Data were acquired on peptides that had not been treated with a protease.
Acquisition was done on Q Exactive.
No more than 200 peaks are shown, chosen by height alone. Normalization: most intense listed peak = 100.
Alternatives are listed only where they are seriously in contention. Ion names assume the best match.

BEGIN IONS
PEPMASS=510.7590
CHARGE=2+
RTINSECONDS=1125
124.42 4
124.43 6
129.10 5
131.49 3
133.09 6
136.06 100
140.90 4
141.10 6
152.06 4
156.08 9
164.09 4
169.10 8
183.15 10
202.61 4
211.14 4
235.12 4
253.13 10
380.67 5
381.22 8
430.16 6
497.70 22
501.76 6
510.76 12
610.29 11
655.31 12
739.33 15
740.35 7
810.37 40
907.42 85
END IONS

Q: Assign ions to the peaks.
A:
141.10  PA-CO internal
156.08  y1
169.10  PA internal
183.15  a2
211.14  b2
235.12  y2-H2O
253.13  y2
381.22  y3
430.16  AEND internal
501.76  prec-H2O(2+)
510.76  prec(2+)
610.29  y5
655.31  PAENDK internal
739.33  y6
810.37  y7
907.42  y8

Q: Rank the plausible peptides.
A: LPAENDKPH
P(correct): 0.99

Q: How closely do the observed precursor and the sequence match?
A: The deviation from the calculated m/z of 510.7591 is -0.2 ppm.

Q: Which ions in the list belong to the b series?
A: b2.